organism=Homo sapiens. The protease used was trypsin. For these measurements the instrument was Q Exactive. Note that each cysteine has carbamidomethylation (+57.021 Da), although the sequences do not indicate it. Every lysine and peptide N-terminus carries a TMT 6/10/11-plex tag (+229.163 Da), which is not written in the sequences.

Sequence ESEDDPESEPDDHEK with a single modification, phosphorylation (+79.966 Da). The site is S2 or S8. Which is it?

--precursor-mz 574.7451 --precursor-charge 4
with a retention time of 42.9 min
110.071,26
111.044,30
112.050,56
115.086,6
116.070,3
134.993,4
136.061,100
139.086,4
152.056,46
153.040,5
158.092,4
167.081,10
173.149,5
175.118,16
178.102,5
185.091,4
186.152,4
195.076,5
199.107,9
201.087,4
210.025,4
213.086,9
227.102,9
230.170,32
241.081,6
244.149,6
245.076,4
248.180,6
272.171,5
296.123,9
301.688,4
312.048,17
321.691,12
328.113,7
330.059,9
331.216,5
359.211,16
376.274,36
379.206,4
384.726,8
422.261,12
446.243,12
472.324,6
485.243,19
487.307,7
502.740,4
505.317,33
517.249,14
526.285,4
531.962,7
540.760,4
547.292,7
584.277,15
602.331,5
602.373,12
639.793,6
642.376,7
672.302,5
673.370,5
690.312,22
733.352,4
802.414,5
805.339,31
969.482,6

The modification sits at S8, so the peptide is ESEDDPES(ph)EPDDHEK. A fit to b2 at 446.243, b4 at 690.312 and b5 at 805.339 is obtained with S8 and not with S2.

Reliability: very high
Ion assignments:
ion	m/z
imm H	110.07
intact tag	230.17
y3 2+	321.69
int DDP	328.11
a1	331.22
b1	359.21
y1	376.27
y4 2+	379.21
b2	446.24
y6 2+	485.24
y2-H2O	487.31
y2	505.32
y7-H2O 2+	540.76
a3	547.29
y8-H3PO4 2+	584.28
y3	642.38
b4-H2O	672.30
b4	690.31
b5	805.34
y6	969.48